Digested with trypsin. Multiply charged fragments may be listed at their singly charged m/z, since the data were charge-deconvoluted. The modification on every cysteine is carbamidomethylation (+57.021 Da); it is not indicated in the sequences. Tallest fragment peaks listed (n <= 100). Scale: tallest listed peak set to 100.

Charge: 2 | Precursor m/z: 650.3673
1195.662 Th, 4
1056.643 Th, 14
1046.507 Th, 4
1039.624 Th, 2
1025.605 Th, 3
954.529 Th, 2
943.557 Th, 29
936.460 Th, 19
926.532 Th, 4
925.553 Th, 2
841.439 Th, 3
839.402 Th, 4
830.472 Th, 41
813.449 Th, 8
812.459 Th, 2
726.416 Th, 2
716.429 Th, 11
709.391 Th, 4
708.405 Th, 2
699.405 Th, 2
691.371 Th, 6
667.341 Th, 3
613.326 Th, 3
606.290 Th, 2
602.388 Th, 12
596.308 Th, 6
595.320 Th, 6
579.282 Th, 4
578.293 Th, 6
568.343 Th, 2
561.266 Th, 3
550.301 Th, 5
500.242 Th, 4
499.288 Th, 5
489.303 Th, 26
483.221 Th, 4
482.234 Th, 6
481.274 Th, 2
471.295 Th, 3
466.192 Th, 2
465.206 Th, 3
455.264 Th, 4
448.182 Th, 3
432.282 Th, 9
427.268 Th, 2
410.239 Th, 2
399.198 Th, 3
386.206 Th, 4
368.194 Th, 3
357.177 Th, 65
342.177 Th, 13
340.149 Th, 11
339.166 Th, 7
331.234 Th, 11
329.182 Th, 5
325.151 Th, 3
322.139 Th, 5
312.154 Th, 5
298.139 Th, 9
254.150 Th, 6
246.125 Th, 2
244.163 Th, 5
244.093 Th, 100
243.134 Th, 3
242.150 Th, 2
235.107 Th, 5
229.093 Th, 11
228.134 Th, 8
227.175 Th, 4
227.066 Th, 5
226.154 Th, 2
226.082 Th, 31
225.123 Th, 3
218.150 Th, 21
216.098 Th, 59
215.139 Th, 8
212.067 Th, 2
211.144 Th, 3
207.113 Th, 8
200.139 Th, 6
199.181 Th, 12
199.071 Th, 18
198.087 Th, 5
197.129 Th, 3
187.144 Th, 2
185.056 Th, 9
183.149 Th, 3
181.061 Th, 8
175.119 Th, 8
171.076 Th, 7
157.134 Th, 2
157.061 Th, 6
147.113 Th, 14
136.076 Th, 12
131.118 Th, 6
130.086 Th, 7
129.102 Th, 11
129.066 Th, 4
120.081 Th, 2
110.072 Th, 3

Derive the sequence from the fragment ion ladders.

A precursor at m/z 650.3673 with charge 2+ means a neutral mass of 1298.720 Da.

y ladder (C-terminus first), start = water + proton (19.018):
y1 147.113: +128.095 = K
y2 218.150: +71.037 = A
y3 331.234: +113.084 = L/I
y4 432.282: +101.048 = T
y5 489.303: +57.021 = G
y6 602.388: +113.085 = L/I
y7 716.429: +114.041 = N
y8 830.472: +114.043 = N
y9 943.557: +113.085 = L/I
y10 1056.643: +113.086 = L/I
Between the last y ion and the whole peptide (MH+): 243.08 = a gap, perhaps D + Q, or E + N, or G + W

In the b series, reading runs from the N-terminus and begins at a proton (1.007):
b2 244.093: +243.086 = a gap, perhaps D + Q, or E + N, or G + W
b3 357.177: +113.084 = L/I

Reading, N- to C-terminus: <gap 243.086>LLNNLGTLAK (unresolved stretches are given as masses). I and L are not distinguished.

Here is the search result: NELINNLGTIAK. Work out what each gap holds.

- NE: calculated 243.086, observed 243.086
Calculated mass 1298.719 Da; observed 1298.720 Da.

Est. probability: 99%
Fragment matches:
244.09 b2
357.18 b3
216.10 a2
830.47 y8
226.08 b2-H2O
943.56 y9
489.30 y5
218.15 y2
1056.64 y10
147.11 y1
342.18 internal-INN
602.39 y6
199.18 internal-LI-CO
129.10 y1-H2O
331.23 y3
340.15 b3-NH3
716.43 y7
229.09 internal-NN
432.28 y4
228.13 internal-IN
215.14 internal-TI
813.45 y8-NH3
339.17 b3-H2O
130.09 y1-NH3
200.14 y2-H2O
227.07 b2-NH3
329.18 a3
455.26 internal-LINN
926.53 y9-NH3
227.18 internal-LI
386.21 internal-NLGT
243.13 internal-EL
471.30 y5-H2O
197.13 internal-TI-H2O
225.12 internal-EL-H2O
399.20 internal-NNLG
1039.62 y10-NH3
699.41 y7-NH3
812.46 y8-H2O
925.55 y9-H2O
187.14 internal-TI-CO